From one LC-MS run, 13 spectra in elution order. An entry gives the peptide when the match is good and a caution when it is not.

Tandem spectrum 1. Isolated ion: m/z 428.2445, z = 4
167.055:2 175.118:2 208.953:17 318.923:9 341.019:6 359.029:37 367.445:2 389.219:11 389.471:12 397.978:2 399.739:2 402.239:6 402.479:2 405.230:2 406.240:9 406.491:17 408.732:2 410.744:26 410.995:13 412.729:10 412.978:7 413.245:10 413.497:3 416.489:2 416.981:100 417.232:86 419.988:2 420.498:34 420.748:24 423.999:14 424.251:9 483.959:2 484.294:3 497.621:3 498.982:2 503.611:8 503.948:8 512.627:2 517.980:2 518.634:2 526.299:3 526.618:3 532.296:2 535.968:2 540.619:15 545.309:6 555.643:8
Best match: not identified

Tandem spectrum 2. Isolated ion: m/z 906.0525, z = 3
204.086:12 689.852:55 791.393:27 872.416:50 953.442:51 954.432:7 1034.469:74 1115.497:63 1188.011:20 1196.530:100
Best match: no peptide assigned

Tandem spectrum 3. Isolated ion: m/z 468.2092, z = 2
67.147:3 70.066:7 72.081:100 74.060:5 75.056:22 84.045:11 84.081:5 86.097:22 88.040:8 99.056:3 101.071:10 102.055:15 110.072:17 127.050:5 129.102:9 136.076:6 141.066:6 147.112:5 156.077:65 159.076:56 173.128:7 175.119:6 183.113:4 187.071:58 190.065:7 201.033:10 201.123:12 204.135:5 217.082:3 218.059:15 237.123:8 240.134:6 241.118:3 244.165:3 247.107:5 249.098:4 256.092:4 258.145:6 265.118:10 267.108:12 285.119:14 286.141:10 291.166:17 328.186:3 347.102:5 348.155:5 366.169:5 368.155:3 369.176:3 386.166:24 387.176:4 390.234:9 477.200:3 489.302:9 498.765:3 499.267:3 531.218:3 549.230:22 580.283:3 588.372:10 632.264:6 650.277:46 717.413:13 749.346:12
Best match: not identified
Some peaks fit a peptide that may have been co-isolated: GC[Carbamidomethyl]EVVVSGK [z=2] - y1 147.112, y2 204.135, b2 218.059, y3 291.166, b3 347.102, y4 390.234, y5 489.302, y6 588.372, y7 717.413

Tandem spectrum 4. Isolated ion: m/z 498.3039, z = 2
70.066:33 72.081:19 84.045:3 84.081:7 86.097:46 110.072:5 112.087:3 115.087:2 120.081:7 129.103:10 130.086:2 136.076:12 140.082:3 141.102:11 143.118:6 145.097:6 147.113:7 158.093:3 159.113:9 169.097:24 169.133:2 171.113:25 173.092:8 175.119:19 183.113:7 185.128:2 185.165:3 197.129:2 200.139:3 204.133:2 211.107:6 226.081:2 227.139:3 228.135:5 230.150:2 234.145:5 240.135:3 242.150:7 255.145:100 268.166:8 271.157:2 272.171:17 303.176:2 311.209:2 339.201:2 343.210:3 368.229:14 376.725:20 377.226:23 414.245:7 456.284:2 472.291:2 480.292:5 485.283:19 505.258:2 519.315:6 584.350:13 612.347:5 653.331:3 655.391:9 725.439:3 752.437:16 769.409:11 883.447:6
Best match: no peptide assigned

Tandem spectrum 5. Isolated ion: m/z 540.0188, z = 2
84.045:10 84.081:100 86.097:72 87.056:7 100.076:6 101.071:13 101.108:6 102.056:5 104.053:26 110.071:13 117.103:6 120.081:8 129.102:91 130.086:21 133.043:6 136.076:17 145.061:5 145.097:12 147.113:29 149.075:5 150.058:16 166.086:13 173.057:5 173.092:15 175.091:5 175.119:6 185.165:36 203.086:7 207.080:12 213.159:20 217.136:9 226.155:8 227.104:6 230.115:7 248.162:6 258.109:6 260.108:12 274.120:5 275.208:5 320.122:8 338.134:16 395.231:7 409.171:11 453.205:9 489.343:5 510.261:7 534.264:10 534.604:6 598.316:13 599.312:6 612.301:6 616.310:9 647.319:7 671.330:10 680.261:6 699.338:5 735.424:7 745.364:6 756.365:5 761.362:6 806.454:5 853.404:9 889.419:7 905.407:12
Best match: none found

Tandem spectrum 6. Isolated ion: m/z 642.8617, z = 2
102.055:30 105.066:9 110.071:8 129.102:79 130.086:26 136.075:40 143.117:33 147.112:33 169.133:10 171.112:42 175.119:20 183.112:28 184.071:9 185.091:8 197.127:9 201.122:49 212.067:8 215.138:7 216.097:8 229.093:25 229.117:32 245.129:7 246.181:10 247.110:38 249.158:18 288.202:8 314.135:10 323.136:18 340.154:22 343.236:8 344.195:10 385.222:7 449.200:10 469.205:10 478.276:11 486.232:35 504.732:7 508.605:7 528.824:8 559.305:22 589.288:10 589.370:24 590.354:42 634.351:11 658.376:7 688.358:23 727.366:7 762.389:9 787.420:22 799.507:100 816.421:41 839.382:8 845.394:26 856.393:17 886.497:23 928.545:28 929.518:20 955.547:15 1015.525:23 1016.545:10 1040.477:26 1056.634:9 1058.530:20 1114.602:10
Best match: AVVEVNQDGLLK
Match confidence: fairly high
Precursor mass error: +0.3 ppm
Assignments:
102.055	immonium E
129.102	y1-H2O
130.086	y1-NH3
143.117	a2
147.112	y1
171.112	b2
634.351	precursor-NH3 2+
787.420	y7
886.497	y8
1015.525	y9
1114.602	y10

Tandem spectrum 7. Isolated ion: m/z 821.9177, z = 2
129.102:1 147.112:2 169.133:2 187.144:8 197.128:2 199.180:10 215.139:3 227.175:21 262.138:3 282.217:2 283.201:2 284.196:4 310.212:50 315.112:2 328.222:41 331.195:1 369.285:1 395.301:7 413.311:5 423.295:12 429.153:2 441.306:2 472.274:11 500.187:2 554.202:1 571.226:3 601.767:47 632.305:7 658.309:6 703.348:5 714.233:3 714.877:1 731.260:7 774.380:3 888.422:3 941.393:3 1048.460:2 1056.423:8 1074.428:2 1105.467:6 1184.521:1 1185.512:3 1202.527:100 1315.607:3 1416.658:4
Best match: ITLEMMRKYNTDK
Match confidence: low
Assignments:
129.102	y1-H2O
147.112	y1
187.144	a2
197.128	b2-H2O
215.139	b2
262.138	y2
310.212	b3-H2O
328.222	b3
658.309	y10 2+
1315.607	y10

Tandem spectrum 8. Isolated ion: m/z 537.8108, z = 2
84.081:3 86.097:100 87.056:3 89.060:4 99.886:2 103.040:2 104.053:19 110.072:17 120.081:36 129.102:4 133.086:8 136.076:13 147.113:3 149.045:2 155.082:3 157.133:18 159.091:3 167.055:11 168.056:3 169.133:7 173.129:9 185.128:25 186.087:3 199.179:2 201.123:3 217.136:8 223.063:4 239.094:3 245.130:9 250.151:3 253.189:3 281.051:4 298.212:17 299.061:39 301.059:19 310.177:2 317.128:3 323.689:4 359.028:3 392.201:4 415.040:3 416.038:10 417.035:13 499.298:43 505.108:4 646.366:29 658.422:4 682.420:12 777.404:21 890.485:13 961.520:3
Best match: LALMFPGVAR
Match confidence: medium
Assignments:
86.097	immonium L/I
104.053	immonium M
120.081	immonium F
155.082	internal-PG
157.133	a2
185.128	b2
217.136	internal-LM-CO
245.130	internal-LM
250.151	y5 2+
298.212	b3
323.689	y6 2+
392.201	internal-LMF
499.298	y5
646.366	y6
777.404	y7
890.485	y8
961.520	y9

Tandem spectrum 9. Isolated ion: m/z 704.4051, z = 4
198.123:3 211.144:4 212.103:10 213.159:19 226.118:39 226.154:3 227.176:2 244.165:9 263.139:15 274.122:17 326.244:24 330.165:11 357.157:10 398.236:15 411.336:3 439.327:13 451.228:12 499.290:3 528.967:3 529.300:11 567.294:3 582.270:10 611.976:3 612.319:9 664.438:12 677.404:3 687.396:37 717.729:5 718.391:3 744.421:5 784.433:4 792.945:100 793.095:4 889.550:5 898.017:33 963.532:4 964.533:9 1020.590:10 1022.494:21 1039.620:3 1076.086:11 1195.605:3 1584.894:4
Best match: none found

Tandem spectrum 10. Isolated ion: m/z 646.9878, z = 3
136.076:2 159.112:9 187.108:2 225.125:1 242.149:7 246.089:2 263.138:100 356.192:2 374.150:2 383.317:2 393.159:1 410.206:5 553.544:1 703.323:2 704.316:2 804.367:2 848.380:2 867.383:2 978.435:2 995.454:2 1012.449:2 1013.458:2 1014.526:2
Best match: YVLSAAHC[Carbamidomethyl]SNPPELGPAR
Match confidence: very low
Assignments:
136.076	immonium Y
263.138	b2
703.323	y13 2+

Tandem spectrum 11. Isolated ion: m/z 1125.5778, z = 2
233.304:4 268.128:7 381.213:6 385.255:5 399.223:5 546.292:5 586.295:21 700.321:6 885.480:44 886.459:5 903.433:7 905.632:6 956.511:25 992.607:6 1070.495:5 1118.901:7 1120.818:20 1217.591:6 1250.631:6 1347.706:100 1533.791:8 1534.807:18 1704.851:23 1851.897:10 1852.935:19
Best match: SPTIFGNWPFFAPSQTSPIR
Match confidence: fairly high
Precursor mass error: +6.3 ppm
Assignments:
268.128	b3-H2O
381.213	b4-H2O
385.255	y3
399.223	b4
546.292	b5
700.321	b7-NH3
885.480	y8
903.433	b8
956.511	y9
1250.631	y11
1347.706	y12
1533.791	y13
1704.851	y15
1851.897	y16

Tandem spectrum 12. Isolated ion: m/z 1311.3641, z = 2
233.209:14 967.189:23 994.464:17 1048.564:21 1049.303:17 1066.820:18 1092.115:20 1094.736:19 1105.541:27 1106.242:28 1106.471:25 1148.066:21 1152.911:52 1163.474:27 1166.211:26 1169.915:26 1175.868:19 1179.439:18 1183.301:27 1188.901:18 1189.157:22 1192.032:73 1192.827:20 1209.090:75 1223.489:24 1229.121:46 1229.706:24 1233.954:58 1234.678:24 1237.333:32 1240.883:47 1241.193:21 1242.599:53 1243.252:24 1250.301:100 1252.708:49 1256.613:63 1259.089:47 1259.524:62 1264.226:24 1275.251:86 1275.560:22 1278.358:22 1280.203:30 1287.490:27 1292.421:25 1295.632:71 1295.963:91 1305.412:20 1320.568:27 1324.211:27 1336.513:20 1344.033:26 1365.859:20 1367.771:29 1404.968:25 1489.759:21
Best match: unidentified

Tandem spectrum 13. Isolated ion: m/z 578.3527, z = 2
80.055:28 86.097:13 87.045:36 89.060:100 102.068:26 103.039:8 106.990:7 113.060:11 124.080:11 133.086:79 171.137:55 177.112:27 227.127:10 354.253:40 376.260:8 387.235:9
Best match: unassigned

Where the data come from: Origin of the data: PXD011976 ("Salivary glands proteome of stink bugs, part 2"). The biological source of the sample is Nezara viridula. Salivary gland proteomes of two phytophagous stink bugs, the invasive brown marmorated stink bug and the native southern green stink bug, were characterised by LC-MS/MS to compare salivary protein functions relevant to plant-insect interactions. This part of the dataset holds the southern green stink bug sample. Recorded for this sample: material: salivary glands; sex and stage: mature female; extract: soluble protein extract, trypsin digest. Proteins were cut into peptides with trypsin. The mass spectrometer used for acquisition was Q Exactive Plus.